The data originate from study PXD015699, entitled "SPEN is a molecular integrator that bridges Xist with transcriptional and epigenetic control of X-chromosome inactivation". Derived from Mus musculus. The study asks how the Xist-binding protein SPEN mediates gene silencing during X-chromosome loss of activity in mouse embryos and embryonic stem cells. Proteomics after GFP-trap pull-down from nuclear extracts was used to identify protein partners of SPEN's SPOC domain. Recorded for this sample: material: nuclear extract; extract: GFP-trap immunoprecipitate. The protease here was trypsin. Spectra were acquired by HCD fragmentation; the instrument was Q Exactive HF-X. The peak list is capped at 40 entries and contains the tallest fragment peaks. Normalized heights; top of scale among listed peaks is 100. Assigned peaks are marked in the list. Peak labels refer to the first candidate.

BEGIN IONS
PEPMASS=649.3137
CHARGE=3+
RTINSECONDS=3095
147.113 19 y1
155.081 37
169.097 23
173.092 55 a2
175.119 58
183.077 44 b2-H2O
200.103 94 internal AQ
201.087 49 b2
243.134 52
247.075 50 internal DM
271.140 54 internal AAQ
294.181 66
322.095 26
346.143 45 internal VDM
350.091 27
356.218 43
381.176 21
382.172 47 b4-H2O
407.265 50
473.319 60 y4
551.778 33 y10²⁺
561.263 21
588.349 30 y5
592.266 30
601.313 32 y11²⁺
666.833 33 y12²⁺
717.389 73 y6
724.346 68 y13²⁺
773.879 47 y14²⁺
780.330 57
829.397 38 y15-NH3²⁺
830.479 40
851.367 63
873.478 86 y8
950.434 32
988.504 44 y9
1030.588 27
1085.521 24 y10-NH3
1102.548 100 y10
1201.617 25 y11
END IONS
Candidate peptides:
1) EAAQVDMVNDGVEDLRGK, probability 99%
PTMs: none; Error: -0.9 ppm; Bonds covered: 12 of 17; Protein match: Glutathione S-transferase P 2 (Gstp2, P46425); Protein positions: 86-103; Taxon: Mus musculus